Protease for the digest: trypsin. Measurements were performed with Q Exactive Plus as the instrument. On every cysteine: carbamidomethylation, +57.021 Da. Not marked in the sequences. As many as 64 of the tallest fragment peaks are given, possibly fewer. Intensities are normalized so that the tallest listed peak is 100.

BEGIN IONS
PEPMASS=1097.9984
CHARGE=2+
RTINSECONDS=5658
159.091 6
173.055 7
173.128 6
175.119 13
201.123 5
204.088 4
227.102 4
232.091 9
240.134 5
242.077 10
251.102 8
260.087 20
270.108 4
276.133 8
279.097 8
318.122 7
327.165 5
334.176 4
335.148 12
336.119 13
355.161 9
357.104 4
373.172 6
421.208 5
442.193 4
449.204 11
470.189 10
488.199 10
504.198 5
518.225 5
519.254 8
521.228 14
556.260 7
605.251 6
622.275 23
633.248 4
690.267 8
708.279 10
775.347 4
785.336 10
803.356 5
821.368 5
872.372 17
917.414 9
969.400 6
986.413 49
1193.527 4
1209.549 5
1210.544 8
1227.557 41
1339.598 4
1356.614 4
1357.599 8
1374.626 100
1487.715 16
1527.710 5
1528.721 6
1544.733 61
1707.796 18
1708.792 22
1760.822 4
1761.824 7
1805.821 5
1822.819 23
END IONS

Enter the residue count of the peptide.
Peptide length = 18 residues.

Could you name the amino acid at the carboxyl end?
Arginine, symbol R.

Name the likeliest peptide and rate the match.
DGSIDYGIFQINSYTWCR
Est. probability: 0.99
Other possibilities: none

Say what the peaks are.
y10 = 1374.63, y12 = 1544.73, y7 = 986.41, y9 = 1227.56, y4 = 622.28, y14 = 1822.82, y13 M+1 = 1708.79, b3 = 260.09, y13 = 1707.80, y6 = 872.37, y11 = 1487.72, y3 = 521.23, y1 = 175.12, internal DYG = 336.12, y2 = 335.15, internal IDYG = 449.20, b7 = 708.28, b5 = 488.20, b3-H2O = 242.08, y5 = 785.34, b5-H2O = 470.19, a3 = 232.09, b4-H2O = 355.16, internal SY = 251.10, b7-H2O = 690.27, y10-NH3 = 1357.60, internal DY = 279.10, internal FQ = 276.13, b2 = 173.06, y2-NH3 = 318.12, y4-NH3 = 605.25, internal SI-CO = 173.13, b4 = 373.17, y12-NH3 M+1 = 1528.72, immonium W = 159.09, y12-NH3 = 1527.71, b8-H2O = 803.36, internal SI = 201.12, b8 = 821.37, y3-NH3 = 504.20, y9-H2O = 1209.55, b6-H2O = 633.25, y10-H2O = 1356.61, internal YGI = 334.18

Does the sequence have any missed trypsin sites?
No site was missed.

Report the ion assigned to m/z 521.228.
The ion y3 gives the peak at m/z 521.228; it corresponds to the last 3 residues (WCR), charge 1+.

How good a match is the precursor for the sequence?
Theory gives m/z 1097.9968; the error is then +1.5 ppm.